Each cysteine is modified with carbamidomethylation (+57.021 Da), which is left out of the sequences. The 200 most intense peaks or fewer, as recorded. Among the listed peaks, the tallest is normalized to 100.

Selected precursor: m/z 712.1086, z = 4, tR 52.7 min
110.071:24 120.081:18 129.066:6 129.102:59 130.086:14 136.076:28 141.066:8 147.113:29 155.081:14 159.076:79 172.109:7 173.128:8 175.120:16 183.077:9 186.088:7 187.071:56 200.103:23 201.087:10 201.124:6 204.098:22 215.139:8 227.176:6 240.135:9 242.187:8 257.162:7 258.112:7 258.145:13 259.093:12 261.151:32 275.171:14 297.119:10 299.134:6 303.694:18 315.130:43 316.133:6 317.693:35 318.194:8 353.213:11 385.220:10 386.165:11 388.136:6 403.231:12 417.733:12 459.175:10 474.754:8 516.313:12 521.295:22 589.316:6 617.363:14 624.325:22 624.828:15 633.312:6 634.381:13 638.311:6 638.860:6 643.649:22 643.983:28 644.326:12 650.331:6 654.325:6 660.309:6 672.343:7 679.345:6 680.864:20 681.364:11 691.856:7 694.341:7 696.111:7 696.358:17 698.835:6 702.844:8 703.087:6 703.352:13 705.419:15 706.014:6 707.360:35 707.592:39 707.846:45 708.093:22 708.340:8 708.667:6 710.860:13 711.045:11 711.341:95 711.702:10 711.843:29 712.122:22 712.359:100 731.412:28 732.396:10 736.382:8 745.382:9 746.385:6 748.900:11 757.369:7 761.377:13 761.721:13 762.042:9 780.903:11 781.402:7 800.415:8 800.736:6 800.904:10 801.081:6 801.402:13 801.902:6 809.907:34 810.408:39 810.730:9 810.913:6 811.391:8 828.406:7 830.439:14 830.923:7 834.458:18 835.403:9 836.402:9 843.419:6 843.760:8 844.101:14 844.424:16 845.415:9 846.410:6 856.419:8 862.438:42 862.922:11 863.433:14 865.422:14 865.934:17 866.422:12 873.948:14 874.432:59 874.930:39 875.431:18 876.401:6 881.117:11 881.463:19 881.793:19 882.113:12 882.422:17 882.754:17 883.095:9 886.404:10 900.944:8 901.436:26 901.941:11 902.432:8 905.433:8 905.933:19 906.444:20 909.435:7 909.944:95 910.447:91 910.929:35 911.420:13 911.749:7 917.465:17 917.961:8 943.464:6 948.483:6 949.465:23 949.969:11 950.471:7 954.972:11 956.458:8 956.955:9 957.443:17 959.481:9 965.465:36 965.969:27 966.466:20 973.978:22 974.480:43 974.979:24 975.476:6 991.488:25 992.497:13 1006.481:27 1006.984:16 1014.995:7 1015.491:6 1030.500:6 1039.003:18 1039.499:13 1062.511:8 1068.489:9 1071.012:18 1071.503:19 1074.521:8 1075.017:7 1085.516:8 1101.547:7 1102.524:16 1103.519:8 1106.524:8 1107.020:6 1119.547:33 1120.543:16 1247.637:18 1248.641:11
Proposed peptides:
#1 RHLNLAENSSYM(+15.99)HVYRELEQAIR (confidence 90%)
Monoisotopic mass: 2844.4089 Da | Mass error: -1.3 ppm | Explained intensity: 18% | Cleavages seen: 10 of 22 | Source protein: Protein kinase C and casein kinase substrate in neurons protein 1 (Pacsin1, Q61644) | Protein's organism: Mus musculus | Order not shown by the fragments: R1-N4, M12-H13, Y15-I22
Peak assignments: 110.071 [immonium H], 136.076 [immonium Y], 175.120 [y1], 261.151 [b4^2], 317.693 [b5^2], 318.194 [b5^2 13C], 353.213 [b6^2], 417.733 [b7^2], 474.754 [b8^2], 521.295 [b4], 589.316 [y9^2], 633.312 [y15^3], 634.381 [b5], 638.860 [y10^2], 696.111 [precursor-CH4SO^4], 696.358 [precursor-CH4SO^4 13C], 705.419 [b6], 707.846 [precursor-NH3^4], 708.093 [precursor-NH3^4 13C], 708.340 [precursor-NH3^4 13C2], 748.900 [y12-CH4SO^2], 780.903 [y12^2], 781.402 [y12^2 13C], 830.439 [y13-CH4SO^2], 834.458 [b7], 862.438 [y13^2], 917.465 [y15-CH4SO^2], 917.961 [y15-CH4SO^2 13C], 949.465 [y15^2], 949.969 [y15^2 13C], 950.471 [y15^2 13C2], 1006.481 [y16^2], 1006.984 [y16^2 13C], 1071.012 [y17^2], 1074.521 [y18-CH4SO^2], 1075.017 [y18-CH4SO^2 13C], 1106.524 [y18^2], 1107.020 [y18^2 13C]
Probable second peptide in the scan: DAQAEEEIKQEMNTLQQK (3+), giving 147.113 [y1], 187.071 [b2], 275.171 [y2], 315.130 [b3], 386.165 [b4], 403.231 [y3], 516.313 [y4], 617.363 [y5], 991.488 [y8], 1119.547 [y9], 1247.637 [y10]

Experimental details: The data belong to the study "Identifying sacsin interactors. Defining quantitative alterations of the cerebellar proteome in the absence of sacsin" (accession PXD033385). The study's record names Homo sapiens and Mus musculus. The enzyme used for digestion was trypsin. Dissociation method: HCD.